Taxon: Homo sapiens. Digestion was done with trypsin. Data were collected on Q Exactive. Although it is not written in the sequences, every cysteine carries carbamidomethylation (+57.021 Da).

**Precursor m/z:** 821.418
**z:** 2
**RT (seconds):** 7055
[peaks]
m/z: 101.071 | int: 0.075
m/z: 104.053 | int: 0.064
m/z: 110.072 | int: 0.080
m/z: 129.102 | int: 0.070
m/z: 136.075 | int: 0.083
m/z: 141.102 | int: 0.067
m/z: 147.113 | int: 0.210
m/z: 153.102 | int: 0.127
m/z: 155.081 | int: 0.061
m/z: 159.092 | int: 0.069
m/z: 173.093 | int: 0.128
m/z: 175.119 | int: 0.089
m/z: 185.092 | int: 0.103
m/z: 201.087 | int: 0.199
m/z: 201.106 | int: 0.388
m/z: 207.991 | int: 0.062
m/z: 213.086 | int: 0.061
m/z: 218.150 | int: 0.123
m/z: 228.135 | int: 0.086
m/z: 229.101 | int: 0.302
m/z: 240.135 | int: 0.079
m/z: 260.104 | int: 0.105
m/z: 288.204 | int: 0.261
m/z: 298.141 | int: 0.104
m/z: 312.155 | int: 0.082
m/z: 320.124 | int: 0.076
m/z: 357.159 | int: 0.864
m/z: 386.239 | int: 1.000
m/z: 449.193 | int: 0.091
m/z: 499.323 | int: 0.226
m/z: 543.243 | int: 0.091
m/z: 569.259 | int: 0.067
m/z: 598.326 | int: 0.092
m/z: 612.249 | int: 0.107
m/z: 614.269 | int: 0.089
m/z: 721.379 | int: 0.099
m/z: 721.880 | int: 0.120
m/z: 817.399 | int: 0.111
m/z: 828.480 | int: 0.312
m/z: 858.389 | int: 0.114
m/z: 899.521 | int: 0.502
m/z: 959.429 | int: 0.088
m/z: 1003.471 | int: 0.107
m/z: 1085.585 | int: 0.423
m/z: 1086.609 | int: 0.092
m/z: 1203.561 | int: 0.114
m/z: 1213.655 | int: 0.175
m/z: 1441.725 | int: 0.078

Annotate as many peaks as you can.
147.113 -> y1 +K, 218.150 -> y2 +A, 386.239 -> y4 +PA, 499.323 -> y5 +L, 828.480 -> y8 +SLE, 899.521 -> y9 +A, 1085.585 -> y10 +W, 1213.655 -> y11 +Q, 721.379 -> y13++ +PM, 201.087 -> b2 +AE, 298.141 -> b3 +P, 129.102 -> y1-H2O, 598.326 -> y11-H2O++, 173.093 -> a2, 201.106 -> int(PM-CO), 229.101 -> int(PM), 240.135 -> int(PAA), 260.104 -> int(MQ), 357.159 -> int(PMQ), 101.071 -> immonium Q, 104.053 -> immonium M, 159.092 -> immonium W, 721.880 -> y13++ M+1

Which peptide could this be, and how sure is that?
AEPMQWASLELPAAK (prob. 99%)

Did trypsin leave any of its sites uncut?
Missed sites: 0.

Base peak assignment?
You are looking at y4 at m/z 386.239, which corresponds to the last 4 residues (PAAK), charge 1+.

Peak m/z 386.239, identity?
m/z 386.239 is identified as y4, representing the last 4 residues (PAAK), charge 1+.

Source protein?
Cysteine and histidine-rich domain-containing protein 1 (CHORDC1, Q9UHD1), residues 307 to 321.